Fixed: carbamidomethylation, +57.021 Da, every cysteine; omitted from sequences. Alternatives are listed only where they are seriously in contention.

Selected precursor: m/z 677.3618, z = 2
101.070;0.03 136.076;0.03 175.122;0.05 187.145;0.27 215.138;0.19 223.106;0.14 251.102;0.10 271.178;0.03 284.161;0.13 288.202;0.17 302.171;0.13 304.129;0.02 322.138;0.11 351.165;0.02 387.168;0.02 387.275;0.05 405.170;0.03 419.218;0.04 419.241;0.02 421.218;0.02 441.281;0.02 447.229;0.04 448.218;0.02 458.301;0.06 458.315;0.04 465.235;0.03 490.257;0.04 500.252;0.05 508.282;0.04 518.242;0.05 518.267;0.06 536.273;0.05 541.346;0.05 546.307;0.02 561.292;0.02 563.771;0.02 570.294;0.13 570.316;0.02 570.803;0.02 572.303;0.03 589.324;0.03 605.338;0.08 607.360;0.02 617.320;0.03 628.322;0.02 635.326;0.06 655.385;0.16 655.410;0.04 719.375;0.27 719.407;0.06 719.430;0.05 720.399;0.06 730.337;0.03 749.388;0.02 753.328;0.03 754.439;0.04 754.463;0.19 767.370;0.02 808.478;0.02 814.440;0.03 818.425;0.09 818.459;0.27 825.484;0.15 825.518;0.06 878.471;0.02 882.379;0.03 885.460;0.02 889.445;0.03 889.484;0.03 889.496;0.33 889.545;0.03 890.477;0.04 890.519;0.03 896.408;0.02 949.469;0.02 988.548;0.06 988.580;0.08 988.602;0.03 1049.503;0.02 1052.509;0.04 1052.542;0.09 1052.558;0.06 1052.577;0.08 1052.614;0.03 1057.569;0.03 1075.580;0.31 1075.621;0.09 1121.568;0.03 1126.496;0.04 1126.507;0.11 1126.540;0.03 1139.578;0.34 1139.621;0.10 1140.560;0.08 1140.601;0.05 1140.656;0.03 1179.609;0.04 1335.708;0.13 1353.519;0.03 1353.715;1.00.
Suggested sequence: TLSYAVNM(ox)AVLR
Posterior probability: 99%
Modified residues: oxidation on M8
Molecular formula: C59H100N16O18S
Monoisotopic mass: 1352.7122 Da
Share of listed intensity explained: 66%
Bond coverage: 10 of 11
Ions assigned: 136.076 (imm. Y); 175.122 (y1); 187.145 (a2); 215.138 (b2); 271.178 (y2-NH3); 284.161 (b3-H2O); 288.202 (y2); 302.171 (b3); 304.129 (int. SYA-H2O); 322.138 (int. SYA); 387.275 (y3); 441.281 (y4-NH3); 447.229 (b4-H2O); 448.218 (int. YAVN); 458.315 (y4); 465.235 (b4); 508.282 (a5); 518.267 (b5-H2O); 536.273 (b5); 541.346 (y5-CH4SO); 561.292 (y10-H2O^2); 570.294 (y10^2); 570.803 (y10^2 13C); 605.338 (y5); 617.320 (b6-H2O); 635.326 (b6); 655.385 (y6-CH4SO); 719.375 (y6); 749.388 (b7); 754.463 (y7-CH4SO); 818.459 (y7); 825.484 (y8-CH4SO); 889.496 (y8); 896.408 (b8); 949.469 (b9-H2O); 988.548 (y9-CH4SO); 1049.503 (b10-NH3); 1052.558 (y9); 1075.580 (y10-CH4SO); 1121.568 (y10-H2O); 1139.578 (y10); 1179.609 (b11); 1353.715 (prec)

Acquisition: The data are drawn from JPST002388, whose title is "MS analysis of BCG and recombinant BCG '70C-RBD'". The sample: organism: Mycobacterium bovis BCG; medium: Sauton medium; extract: SDS-PAGE gel band, in-gel trypsin digest. The peptides come from proteins digested with trypsin. Data were collected on TripleTOF 5600.